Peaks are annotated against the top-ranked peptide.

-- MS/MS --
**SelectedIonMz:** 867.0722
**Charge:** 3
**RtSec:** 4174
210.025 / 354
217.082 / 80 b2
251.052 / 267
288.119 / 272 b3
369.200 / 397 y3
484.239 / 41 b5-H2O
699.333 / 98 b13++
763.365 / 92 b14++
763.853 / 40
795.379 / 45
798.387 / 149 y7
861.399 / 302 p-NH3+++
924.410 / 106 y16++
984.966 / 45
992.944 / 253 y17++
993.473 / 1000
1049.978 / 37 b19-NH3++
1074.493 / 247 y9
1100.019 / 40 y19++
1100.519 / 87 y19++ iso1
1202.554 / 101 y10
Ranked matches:
- SEALTIHHDQAGHQFETNVDGHR	0.90
Mods: none
Elemental formula: C109H163N37O38
Backbone bonds with an ion: 9 of 22
Protein match: N-acetyltransferase domain-containing protein (PP_2323, Q88KG7)
Location: 52-74
Organism: Pseudomonas putida
Observed mass: 2598.195 Da
Order taken from the database: S1-E2, T5-I6, H8-H13, F15-E16, T17-D20, G21-R23

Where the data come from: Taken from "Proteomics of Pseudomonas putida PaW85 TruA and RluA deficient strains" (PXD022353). The sample was prepared from Pseudomonas putida KT2440. The sample: strain: PaW85 (KT2440 isogenic); material: whole cells; genotype: wild type; medium: M9 glucose + casamino acids; time: mid-log phase. Protease: trypsin. Instrument used: LTQ Orbitrap XL.